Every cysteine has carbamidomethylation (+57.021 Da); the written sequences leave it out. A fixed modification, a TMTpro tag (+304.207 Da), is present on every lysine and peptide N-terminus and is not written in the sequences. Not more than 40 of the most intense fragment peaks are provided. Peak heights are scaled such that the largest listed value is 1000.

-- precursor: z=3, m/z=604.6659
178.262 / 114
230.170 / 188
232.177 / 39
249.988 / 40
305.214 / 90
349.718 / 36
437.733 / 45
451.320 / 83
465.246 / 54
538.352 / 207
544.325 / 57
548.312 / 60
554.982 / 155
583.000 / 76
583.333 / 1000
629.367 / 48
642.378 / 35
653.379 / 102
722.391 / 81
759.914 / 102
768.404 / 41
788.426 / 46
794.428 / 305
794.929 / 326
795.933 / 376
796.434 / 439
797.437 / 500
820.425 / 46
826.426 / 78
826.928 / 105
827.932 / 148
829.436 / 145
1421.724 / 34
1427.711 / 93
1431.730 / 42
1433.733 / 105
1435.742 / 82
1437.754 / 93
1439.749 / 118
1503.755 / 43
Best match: CM(ox)KDDSK
Chance of being right: 90%
Also possible: none in contention
Modifications: oxidation on M2
Molecular formula: C57[13C]21H133N13[15N]6O24S2
Calculated mass: 1810.9739 Da
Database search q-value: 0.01
Source protein: Troponin C, slow skeletal and cardiac muscles (Tnnc1, P19123)
Residues: 84-90
Protein's organism: Mus musculus
Observed mass: 1810.976 Da
Residues the ladder does not order: M2-K3
Assignments: 305.214 = cleaved tag, 451.320 = y1, 465.246 = b1, 538.352 = y2, 583.333 = precursor-CH4SO^3, 653.379 = y3, 768.404 = y4

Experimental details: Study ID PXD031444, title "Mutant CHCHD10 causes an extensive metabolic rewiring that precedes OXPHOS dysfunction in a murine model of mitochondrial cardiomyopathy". Sampled organism(s): Mus musculus. Sample conditions: material: heart. Digestion protease: trypsin. Note that the data were acquired on Orbitrap Fusion Lumos with HCD fragmentation.